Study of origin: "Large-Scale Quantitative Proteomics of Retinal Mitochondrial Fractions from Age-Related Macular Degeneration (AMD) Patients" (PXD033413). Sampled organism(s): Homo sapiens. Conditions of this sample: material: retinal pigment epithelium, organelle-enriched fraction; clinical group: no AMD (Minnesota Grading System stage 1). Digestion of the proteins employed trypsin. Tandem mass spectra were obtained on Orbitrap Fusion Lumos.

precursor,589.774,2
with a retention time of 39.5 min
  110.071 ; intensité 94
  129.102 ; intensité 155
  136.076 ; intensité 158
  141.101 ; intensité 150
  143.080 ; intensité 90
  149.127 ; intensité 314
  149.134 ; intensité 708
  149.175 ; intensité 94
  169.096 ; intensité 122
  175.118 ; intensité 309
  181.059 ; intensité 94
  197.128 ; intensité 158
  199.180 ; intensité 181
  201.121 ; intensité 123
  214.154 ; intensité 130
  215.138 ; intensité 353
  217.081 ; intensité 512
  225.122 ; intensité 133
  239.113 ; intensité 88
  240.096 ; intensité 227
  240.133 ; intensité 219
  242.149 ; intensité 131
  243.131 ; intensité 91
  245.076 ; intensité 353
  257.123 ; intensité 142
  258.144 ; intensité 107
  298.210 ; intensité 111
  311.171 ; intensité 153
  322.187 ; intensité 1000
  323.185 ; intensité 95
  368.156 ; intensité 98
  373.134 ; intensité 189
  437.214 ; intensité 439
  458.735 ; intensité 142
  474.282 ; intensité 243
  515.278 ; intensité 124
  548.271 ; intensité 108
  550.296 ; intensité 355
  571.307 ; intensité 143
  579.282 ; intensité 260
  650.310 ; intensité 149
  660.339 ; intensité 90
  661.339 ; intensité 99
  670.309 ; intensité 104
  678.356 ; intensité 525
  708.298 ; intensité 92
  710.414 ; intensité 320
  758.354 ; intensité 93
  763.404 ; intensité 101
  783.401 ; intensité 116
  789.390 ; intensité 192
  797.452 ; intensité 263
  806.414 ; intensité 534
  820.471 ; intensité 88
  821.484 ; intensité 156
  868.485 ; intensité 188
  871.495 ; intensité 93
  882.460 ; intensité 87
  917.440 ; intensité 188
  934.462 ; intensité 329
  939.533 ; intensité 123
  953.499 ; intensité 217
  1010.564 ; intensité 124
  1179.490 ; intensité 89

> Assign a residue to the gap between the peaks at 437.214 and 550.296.
A gap of 113.082 fits leucine or isoleucine (L/I), residue mass 113.084.

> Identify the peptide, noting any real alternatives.
DEQQQLDFR
ID confidence: almost certain, 99%
Other candidates: none close

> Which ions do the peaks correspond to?
y1 (175.118) | internal-QL-CO (214.154) | a2 (217.081) | internal-QL (242.149) | b2 (245.076) | internal-QQ (257.123) | y2 (322.187) | b3 (373.134) | y3 (437.214) | y7-H2O++ (458.735) | y4 (550.296) | y5-H2O (660.339) | y5 (678.356) | y6-NH3 (789.390) | y6 (806.414) | y7-NH3 (917.440) | y7 (934.462)

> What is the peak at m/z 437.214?
What appears at m/z 437.214 is y3, namely the last 3 residues (DFR), charge 1+.

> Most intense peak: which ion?
That's y2 at m/z 322.187, in other words the last 2 residues (FR), charge 1+.